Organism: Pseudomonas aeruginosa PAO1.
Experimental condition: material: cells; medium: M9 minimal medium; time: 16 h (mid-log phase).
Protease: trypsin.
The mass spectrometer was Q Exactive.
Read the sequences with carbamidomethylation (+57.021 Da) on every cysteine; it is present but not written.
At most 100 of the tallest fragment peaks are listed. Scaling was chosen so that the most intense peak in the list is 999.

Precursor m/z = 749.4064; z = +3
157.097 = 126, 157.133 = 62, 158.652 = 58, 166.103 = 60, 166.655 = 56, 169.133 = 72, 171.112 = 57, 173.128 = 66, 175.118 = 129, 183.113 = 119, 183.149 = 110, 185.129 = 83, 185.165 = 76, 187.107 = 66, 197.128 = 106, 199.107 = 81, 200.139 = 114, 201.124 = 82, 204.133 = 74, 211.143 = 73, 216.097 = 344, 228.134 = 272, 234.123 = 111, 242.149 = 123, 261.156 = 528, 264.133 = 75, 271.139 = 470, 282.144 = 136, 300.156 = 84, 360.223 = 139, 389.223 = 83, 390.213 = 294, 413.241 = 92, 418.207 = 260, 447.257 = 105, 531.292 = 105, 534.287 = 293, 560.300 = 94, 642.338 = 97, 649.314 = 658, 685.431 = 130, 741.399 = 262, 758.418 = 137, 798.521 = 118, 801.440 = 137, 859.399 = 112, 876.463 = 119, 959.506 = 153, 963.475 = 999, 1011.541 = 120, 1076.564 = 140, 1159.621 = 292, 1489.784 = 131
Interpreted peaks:
| m/z | ion |
|---|---|
| 204.133 | y2 |
| 261.156 | y3 |
| 360.223 | y4 |
| 447.257 | y5 |
| 534.287 | y6 |
| 649.314 | y7 |
| 963.475 | y10 |
| 1076.564 | y11 |
| 157.097 | b2 |
| 271.139 | b3 |
| 418.207 | b4 |
| 531.292 | b5 |
| 758.418 | b7 |
| 187.107 | y2-NH3 |
| 741.399 | b7-NH3 |
| 390.213 | a4 |
| 169.133 | VP-CO internal |
| 171.112 | PT-CO internal |
| 173.128 | LS-CO internal |
| 183.113 | LS-H2O internal |
| 197.128 | VP internal |
| 199.107 | PT internal |
| 200.139 | QV-CO internal |
| 201.124 | LS internal |
| 216.097 | SQ internal |
| 228.134 | QV internal |
| 242.149 | IQ internal |
| 282.144 | PTT-H2O internal |
| 300.156 | PTT internal |
| 413.241 | PTTL internal |
Suggested sequence: GVNFIQVPTTLLSQVDSSVGGK
P(correct): 0.99
Modifications: none | Chemical formula: C99H164N26O33 | Monoisotopic mass: 2245.1954 Da | Matched intensity: 72% | Bonds covered: 13 of 21 | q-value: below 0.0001 | Taxon: Pseudomonas aeruginosa | Residues whose order the peaks leave open: G1-V2, Q6-V7, P8-L11, S13-V15, G21-K22